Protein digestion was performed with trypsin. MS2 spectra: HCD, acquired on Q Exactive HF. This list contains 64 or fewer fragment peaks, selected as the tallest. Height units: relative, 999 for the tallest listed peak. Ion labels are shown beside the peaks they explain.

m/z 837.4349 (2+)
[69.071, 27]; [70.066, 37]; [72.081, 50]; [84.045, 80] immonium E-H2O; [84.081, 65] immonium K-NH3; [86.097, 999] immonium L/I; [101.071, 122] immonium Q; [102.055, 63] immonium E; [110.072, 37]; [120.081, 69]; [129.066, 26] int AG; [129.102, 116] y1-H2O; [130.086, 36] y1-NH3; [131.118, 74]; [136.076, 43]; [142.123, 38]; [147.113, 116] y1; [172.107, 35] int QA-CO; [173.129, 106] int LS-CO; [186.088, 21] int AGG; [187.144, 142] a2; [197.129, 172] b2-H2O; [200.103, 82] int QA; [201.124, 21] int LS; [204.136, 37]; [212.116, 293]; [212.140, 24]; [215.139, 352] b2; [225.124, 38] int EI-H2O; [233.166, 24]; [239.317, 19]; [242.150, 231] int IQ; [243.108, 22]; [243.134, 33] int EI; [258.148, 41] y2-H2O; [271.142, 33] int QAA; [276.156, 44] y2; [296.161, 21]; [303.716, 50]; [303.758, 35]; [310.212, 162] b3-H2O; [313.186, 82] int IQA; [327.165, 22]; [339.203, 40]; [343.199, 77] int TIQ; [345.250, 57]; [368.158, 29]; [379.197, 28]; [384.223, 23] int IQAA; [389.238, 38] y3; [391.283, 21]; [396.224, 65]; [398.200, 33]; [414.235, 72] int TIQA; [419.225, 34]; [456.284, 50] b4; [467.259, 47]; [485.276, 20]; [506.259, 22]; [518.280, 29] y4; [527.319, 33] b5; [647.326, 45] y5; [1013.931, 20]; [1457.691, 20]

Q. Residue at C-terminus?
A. That is lysine (K).

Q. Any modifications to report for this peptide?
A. Modifications to report: none.

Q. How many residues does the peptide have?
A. Number of residues: 16.

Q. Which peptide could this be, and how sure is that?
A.
  ITIQAAGGLSDEEIEK - 0.99

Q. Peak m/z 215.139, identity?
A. Peak at m/z 215.139, assigned b2: the first 2 residues (IT), charge 1+.

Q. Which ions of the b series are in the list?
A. b2, b4 and b5.

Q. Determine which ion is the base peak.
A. m/z 86.097 = immonium L/I; the immonium ion of leucine or isoleucine.

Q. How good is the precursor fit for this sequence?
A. Computed m/z 837.4332, giving +2.0 ppm error.